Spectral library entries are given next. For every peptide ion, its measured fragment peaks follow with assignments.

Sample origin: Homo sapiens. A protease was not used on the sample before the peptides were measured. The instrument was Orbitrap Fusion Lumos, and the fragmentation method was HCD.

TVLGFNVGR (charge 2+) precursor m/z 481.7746
mz[110.071] = 3 | mz[120.081] = 9 [immonium F] | mz[129.102] = 10 | mz[132.102] = 15 |
mz[136.076] = 10 | mz[166.086] = 5 | mz[173.128] = 85 [a2] | mz[175.119] = 3 [y1] |
mz[178.217] = 6 | mz[184.073] = 7 | mz[187.144] = 9 | mz[201.123] = 29 [b2] |
mz[215.139] = 9 | mz[232.141] = 3 [y2] | mz[237.124] = 3 | mz[245.186] = 3 |
mz[249.124] = 3 | mz[253.086] = 3 | mz[265.085] = 4 | mz[265.160] = 11 |
mz[267.134] = 14 | mz[316.187] = 4 | mz[381.715] = 3 [y7++] | mz[432.226] = 3 [LGFN internal] |
mz[445.252] = 6 [y4] | mz[446.302] = 3 | mz[463.254] = 5 | mz[464.123] = 3 |
mz[464.311] = 7 | mz[555.327] = 6 | mz[592.318] = 10 [y5] | mz[595.382] = 2 |
mz[649.342] = 63 [y6] | mz[701.362] = 4 | mz[718.388] = 24 | mz[732.390] = 2 |
mz[745.395] = 3 [y7-NH3] | mz[762.426] = 100 [y7] | mz[831.474] = 7 | mz[848.459] = 3
Match confidence: 99%

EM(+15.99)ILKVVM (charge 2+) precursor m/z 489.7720
mz[120.081] = 59 | mz[129.102] = 62 | mz[132.102] = 37 | mz[133.032] = 22 |
mz[136.076] = 38 | mz[150.058] = 100 [y1] | mz[167.081] = 31 | mz[173.129] = 21 |
mz[183.149] = 16 | mz[195.076] = 37 | mz[196.060] = 32 | mz[201.123] = 62 |
mz[213.087] = 25 [b2-CH4SO] | mz[229.118] = 23 | mz[242.186] = 27 [LK internal] | mz[249.127] = 29 [y2] |
mz[259.075] = 79 [b2-H2O] | mz[277.085] = 34 [b2] | mz[327.239] = 14 [KVV internal] | mz[342.708] = 15 |
mz[344.164] = 29 | mz[355.271] = 16 [ILK internal] | mz[372.158] = 65 [b3-H2O] | mz[390.169] = 25 [b3] |
mz[454.338] = 38 [ILKV internal] | mz[476.290] = 36 [y4] | mz[485.243] = 47 [b4-H2O] | mz[503.252] = 15 [b4] |
mz[553.407] = 31 | mz[589.375] = 36 [y5] | mz[613.339] = 15 [b5-H2O] | mz[636.407] = 24 |
mz[648.408] = 27 | mz[694.391] = 16 | mz[702.462] = 24 [y6] | mz[704.372] = 19 |
mz[712.406] = 84 [b6-H2O] | mz[730.414] = 31 [b6] | mz[749.493] = 15 | mz[811.478] = 20 [b7-H2O]
Match confidence: 99%

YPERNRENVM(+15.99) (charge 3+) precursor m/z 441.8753
mz[119.049] = 7 | mz[127.087] = 5 | mz[129.102] = 8 | mz[136.076] = 100 [immonium Y] |
mz[145.097] = 11 | mz[147.044] = 6 | mz[149.027] = 4 | mz[166.053] = 16 [y1] |
mz[178.222] = 4 | mz[360.513] = 8 | mz[366.188] = 16 | mz[414.867] = 9 |
mz[415.202] = 9 | mz[420.542] = 35 [prec-CH4SO+++] | mz[435.732] = 8 [y7-CH4SO++] | mz[440.206] = 5 |
mz[448.721] = 7 | mz[467.730] = 4 [y7++] | mz[484.257] = 27 | mz[487.924] = 7 |
mz[498.255] = 9 | mz[500.252] = 6 [y8-CH4SO++] | mz[507.264] = 4 | mz[516.254] = 8 |
mz[521.739] = 8 [b8-NH3++] | mz[526.784] = 9 | mz[527.595] = 4 | mz[530.252] = 41 [b8++] |
mz[532.250] = 13 [y8++] | mz[540.266] = 13 | mz[548.778] = 99 [y9-CH4SO++] | mz[557.277] = 5 |
mz[565.789] = 49 | mz[571.773] = 13 [y9-H2O++] | mz[572.270] = 14 [y9-NH3++] | mz[579.784] = 8 [b9++] |
mz[580.778] = 82 [y9++] | mz[590.297] = 13 | mz[682.857] = 5 | mz[719.839] = 4
Match confidence: 99%

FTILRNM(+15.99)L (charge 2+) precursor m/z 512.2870
mz[110.071] = 7 | mz[120.081] = 67 [immonium F] | mz[129.102] = 9 | mz[132.102] = 28 [y1] |
mz[136.076] = 15 | mz[173.128] = 7 | mz[176.107] = 35 | mz[182.081] = 7 |
mz[184.073] = 7 | mz[187.108] = 7 | mz[187.144] = 11 | mz[201.123] = 7 |
mz[215.139] = 6 [y2-CH4SO] | mz[219.134] = 26 | mz[221.128] = 59 [a2] | mz[231.113] = 15 [b2-H2O] |
mz[249.123] = 29 [b2] | mz[313.640] = 14 | mz[344.197] = 14 [b3-H2O] | mz[368.292] = 8 |
mz[388.228] = 6 [y6++] | mz[446.677] = 6 | mz[480.288] = 11 [prec-CH4SO++] | mz[485.284] = 7 [y4-CH4SO] |
mz[495.355] = 6 | mz[502.728] = 9 | mz[503.222] = 9 | mz[549.282] = 22 [y4] |
mz[582.251] = 6 | mz[583.256] = 8 | mz[598.367] = 27 [y5-CH4SO] | mz[644.355] = 6 |
mz[662.366] = 70 [y5] | mz[706.375] = 8 | mz[711.452] = 36 [y6-CH4SO] | mz[775.451] = 100 [y6] |
mz[805.446] = 7 | mz[812.498] = 15 [y7-CH4SO] | mz[876.498] = 42 [y7] | mz[886.483] = 7
Match confidence: 99%

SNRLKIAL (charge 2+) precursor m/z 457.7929
mz[120.081] = 17 | mz[129.102] = 10 | mz[132.102] = 29 [y1] | mz[136.076] = 40 |
mz[155.118] = 5 | mz[157.134] = 12 | mz[182.081] = 6 | mz[185.129] = 13 [y2-H2O] |
mz[203.139] = 44 [y2] | mz[243.134] = 7 | mz[249.160] = 100 | mz[277.155] = 20 |
mz[300.185] = 7 [b5++] | mz[321.706] = 4 | mz[326.698] = 6 | mz[335.704] = 23 |
mz[342.730] = 22 | mz[345.145] = 21 | mz[347.722] = 43 [b6-H2O++] | mz[349.517] = 10 |
mz[356.727] = 37 [b6++] | mz[358.184] = 13 [b3] | mz[378.248] = 32 | mz[392.246] = 43 [b7++] |
mz[401.252] = 17 | mz[434.790] = 13 | mz[439.102] = 8 | mz[442.194] = 5 |
mz[471.268] = 13 [b4] | mz[488.294] = 21 | mz[491.156] = 11 | mz[599.363] = 80 [b5] |
mz[638.192] = 7 | mz[656.289] = 5 | mz[670.400] = 27 | mz[684.452] = 23 [a6] |
mz[694.437] = 13 [b6-H2O] | mz[712.447] = 44 [b6] | mz[783.485] = 12 [b7] | mz[801.496] = 11
Match confidence: 99%